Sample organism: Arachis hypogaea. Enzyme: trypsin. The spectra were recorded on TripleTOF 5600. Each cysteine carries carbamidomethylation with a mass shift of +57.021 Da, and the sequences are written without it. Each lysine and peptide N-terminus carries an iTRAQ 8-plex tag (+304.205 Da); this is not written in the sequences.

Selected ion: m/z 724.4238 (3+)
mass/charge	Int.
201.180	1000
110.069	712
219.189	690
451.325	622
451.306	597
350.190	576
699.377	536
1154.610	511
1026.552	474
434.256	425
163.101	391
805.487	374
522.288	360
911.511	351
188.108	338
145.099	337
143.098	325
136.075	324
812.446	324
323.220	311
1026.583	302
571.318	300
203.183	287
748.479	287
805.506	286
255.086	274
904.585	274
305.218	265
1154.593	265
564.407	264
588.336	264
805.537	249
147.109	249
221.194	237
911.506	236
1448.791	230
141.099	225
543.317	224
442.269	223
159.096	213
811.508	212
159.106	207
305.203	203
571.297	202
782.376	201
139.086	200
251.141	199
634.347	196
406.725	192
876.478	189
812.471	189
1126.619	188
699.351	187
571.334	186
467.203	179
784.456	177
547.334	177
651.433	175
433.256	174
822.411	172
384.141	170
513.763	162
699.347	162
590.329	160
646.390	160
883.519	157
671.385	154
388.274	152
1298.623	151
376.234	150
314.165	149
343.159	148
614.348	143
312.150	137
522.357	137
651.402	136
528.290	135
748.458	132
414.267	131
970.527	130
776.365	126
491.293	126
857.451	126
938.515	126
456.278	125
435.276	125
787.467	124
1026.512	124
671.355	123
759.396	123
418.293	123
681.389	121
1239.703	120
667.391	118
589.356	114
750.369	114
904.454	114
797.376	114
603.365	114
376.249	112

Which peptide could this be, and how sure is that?
EHQIVDQLVGPSLK
Probability correct: 99%

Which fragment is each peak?
- imm H, 110.07
- internal-VDQ, 343.16
- b3^2, 350.19
- b4^2, 406.73
- b1, 434.26
- y1, 451.33
- a2, 543.32
- y2, 564.41
- b2, 571.32
- b8^2, 634.35
- y3, 651.43
- a3, 671.39
- b3, 699.38
- y4, 748.48
- y5, 805.51
- b4, 812.45
- y6, 904.59
- b5, 911.51
- b6, 1026.55
- a7, 1126.62
- b7, 1154.61

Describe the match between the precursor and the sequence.
From the calculated m/z, 724.4263, an error of -3.5 ppm follows.

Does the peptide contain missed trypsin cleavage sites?
None were missed.

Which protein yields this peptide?
Small ribosomal subunit protein uS5 (Ahy_A02g005645, A0A445E7V8), residues 74 to 87 (not unique: other genes encoding it, 2).

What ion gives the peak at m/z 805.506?
m/z: 805.506 | Ion: y5 | Description: the last 5 residues (GPSLK), charge 1+